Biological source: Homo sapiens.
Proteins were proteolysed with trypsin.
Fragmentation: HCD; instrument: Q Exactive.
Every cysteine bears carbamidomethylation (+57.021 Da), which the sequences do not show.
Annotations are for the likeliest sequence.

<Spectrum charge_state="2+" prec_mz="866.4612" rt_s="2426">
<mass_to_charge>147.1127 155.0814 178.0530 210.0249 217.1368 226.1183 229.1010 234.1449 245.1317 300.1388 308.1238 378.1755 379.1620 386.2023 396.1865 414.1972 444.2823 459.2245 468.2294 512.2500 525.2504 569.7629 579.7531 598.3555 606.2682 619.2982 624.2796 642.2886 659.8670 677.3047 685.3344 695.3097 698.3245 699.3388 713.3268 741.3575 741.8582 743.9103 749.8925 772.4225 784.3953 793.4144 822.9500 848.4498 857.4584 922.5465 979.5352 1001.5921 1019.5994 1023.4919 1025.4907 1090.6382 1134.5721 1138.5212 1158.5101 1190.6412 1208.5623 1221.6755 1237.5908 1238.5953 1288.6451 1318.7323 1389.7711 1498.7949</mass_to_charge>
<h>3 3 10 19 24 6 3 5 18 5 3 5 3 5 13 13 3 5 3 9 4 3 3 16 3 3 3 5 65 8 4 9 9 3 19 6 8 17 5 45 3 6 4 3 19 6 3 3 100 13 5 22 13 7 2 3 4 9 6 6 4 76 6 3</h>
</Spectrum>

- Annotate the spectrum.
  147.11 = y1, 234.14 = y2, 444.28 = y4, 598.36 = y6, 922.55 = y9, 1019.60 = y10, 1090.64 = y11, 1221.68 = y12, 1318.73 = y13, 659.87 = y13^2+, 1389.77 = y14, 743.91 = y15^2+, 772.42 = y16^2+, 822.95 = y17^2+, 414.20 = b5, 642.29 = b7, 713.33 = b8, 1134.57 = b12, 1288.65 = b14, 1498.79 = b16, 749.89 = b16^2+, 793.41 = b17^2+, 1001.59 = y10-H2O, 396.19 = b5-H2O, 624.28 = b7-H2O, 695.31 = b8-H2O, 784.40 = b17-H2O^2+, 386.20 = a5, 685.33 = a8, 857.46 = prec-H2O^2+, 155.08 = internal GP, 226.12 = internal GPA, 229.10 = internal PM, 300.14 = internal APM, 468.23 = internal PAPMA

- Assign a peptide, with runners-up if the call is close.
  STGPAPMAPPRAPGPLSK
Posterior probability: 99%

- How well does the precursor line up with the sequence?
  Against the calculated m/z of 866.4642, the error is -3.4 ppm.

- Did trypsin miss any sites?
  1 found, after R11.

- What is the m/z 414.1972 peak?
  Ion: b5. m/z: 414.1972. Corresponds to the first 5 residues (STGPA), charge 1+.